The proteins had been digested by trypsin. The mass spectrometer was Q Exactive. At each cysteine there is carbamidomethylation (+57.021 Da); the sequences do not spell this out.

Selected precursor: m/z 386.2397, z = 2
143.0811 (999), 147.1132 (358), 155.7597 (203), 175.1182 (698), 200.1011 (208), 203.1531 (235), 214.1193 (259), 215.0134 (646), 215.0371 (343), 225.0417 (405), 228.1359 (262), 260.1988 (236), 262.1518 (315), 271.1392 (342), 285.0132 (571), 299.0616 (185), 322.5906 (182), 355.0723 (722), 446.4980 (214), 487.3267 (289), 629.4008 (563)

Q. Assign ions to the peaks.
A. y1 (147.1132); y2 (260.1988); y5 (487.3267); y7 (629.4008); b2 (143.0811); b3 (214.1193); internal-GAV (228.1359); internal-AAAG (271.1392)

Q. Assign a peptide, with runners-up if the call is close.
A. AAAAGAVLK
Conf.: 99%
Lower-ranked matches: none in contention

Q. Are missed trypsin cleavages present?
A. None present.

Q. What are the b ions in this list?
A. b2 and b3.

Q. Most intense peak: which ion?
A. The peak at m/z 143.0811 is assigned to b2, which represents the first 2 residues (AA), charge 1+.

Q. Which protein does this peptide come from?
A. Deoxyribose-phosphate aldolase (deoC, P9WP03), residues 118 to 126.